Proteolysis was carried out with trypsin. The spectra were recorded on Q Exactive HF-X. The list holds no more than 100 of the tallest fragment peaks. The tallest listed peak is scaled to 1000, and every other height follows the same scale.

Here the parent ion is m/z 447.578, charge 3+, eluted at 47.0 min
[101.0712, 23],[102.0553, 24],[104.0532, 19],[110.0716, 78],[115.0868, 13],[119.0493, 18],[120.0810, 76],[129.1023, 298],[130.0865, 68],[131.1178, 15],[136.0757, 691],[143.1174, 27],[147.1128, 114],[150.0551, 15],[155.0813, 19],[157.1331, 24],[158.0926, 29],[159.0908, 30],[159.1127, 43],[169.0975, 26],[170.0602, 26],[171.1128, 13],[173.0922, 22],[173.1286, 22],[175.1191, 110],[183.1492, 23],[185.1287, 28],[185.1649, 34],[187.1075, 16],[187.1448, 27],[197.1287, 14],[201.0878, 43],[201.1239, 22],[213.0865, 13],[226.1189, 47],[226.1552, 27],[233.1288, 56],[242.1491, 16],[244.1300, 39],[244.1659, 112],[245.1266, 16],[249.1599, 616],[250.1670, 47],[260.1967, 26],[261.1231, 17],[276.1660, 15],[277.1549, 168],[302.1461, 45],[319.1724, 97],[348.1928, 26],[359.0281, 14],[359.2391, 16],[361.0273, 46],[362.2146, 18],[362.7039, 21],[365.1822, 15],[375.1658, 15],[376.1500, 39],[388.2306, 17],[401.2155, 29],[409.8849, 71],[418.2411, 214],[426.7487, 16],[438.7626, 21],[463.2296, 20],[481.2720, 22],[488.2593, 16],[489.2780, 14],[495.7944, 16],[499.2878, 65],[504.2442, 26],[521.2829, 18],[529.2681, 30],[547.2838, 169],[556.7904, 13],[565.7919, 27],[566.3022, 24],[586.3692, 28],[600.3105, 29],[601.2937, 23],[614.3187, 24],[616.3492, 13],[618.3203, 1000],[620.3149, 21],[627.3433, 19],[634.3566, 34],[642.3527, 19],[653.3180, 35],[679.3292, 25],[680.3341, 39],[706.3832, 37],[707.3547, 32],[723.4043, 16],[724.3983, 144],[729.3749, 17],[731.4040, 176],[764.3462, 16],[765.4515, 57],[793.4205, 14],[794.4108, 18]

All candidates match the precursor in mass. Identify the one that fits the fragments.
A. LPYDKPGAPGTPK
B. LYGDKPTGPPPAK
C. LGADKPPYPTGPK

Option A. b and y ion matches: 9 for A, 3 for B and 6 for C.

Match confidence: near certain, 99%
Fragment assignments: 129.1023 y1-H2O; 130.0865 y1-NH3; 136.0757 imm Y; 147.1128 y1; 183.1492 a2; 226.1189 PGA internal; 226.1552 y2-H2O; 244.1659 y2; 277.1549 y6-NH3++; 362.7039 y8++; 376.1500 PYD internal; 409.8849 y12+++; 418.2411 y9-NH3++; 426.7487 y9++; 481.2720 y5-H2O; 499.2878 y5; 504.2442 PYDK internal; 556.7904 y11-H2O++; 565.7919 y11++; 600.3105 b5-NH3; 601.2937 PYDKP internal; 614.3187 y12++; 627.3433 y7; 706.3832 y8-H2O; 724.3983 y8